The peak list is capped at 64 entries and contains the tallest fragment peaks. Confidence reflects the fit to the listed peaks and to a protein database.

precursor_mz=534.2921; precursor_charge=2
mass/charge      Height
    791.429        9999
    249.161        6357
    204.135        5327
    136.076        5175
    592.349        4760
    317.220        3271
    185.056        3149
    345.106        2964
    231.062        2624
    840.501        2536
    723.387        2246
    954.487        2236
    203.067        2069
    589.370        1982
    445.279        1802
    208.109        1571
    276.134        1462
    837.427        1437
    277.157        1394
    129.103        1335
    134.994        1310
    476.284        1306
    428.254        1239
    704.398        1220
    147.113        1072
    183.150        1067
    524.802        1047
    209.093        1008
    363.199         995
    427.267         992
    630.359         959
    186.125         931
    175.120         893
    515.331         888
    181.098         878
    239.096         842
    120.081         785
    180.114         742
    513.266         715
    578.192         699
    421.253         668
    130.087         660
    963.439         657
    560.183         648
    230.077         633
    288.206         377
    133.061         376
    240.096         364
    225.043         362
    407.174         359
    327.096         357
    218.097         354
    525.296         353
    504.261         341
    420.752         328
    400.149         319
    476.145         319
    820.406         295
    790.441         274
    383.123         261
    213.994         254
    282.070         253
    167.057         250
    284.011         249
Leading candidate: LYSN[Deamidated]LLTSR
Estimated confidence: secure
Formula: C47H78N12O16
Calculated mass: 1066.5659 Da
Precursor error: +3.5 ppm
Backbone bonds with an ion: 7 of 8
Protein match: Semaphorin-6D (SEMA6D, Q8NFY4)
Position in protein: 737-745
Taxon: Homo sapiens
Order not fixed by the main ion series: T7-S8
What each peak is: y_1 = 175.120, y_3 = 363.199, y_4 = 476.284, y_5 = 589.370, y_6 = 704.398, y_7 = 791.429, y_8 = 954.487, b_2 = 277.157, a_2 = 249.161, Y immonium = 136.076

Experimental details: The sample derives from Homo sapiens. Cleaved with trypsin. The method of fragmentation was HCD.